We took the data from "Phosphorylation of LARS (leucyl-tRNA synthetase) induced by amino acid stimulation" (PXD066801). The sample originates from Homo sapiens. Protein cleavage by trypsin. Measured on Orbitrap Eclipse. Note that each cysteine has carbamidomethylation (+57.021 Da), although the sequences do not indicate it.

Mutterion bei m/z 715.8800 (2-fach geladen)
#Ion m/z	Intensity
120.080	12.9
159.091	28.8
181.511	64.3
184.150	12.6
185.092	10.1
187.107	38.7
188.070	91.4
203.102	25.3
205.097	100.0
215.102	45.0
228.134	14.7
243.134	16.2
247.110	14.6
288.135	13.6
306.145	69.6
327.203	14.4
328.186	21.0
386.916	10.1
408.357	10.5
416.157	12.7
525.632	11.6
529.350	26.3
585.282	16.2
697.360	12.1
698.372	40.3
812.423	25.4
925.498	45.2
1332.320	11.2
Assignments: 159.091 (immonium W), 185.092 (internal-TT-H2O), 187.107 (a(2)), 203.102 (internal-TT), 205.097 (y(1)), 215.102 (b(2)), 228.134 (internal-LN), 243.134 (internal-IE), 288.135 (y(2)-H2O), 306.145 (y(2)), 327.203 (internal-NLV), 328.186 (b(3)), 585.282 (b(5)), 698.372 (b(6)), 812.423 (b(7)), 925.498 (b(8))
Candidate: DVIEQLNLVTTW
ID confidence: 99%
Other candidates: none
Formula: C65H103N15O21
Monoisotopic mass: 1429.7453 Da
Mass error: +0.1 ppm
Bonds covered: 8 of 11
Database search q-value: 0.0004
Protein match: Proteasome activator complex subunit 1 (PSME1, Q06323)
Location: 123-134
Protein's organism: Homo sapiens
Neutral mass: 1429.745 Da
Peptide ends: one end was not made by the enzyme
Order not fixed by the main ion series: D1-V2, E4-Q5, V9-T10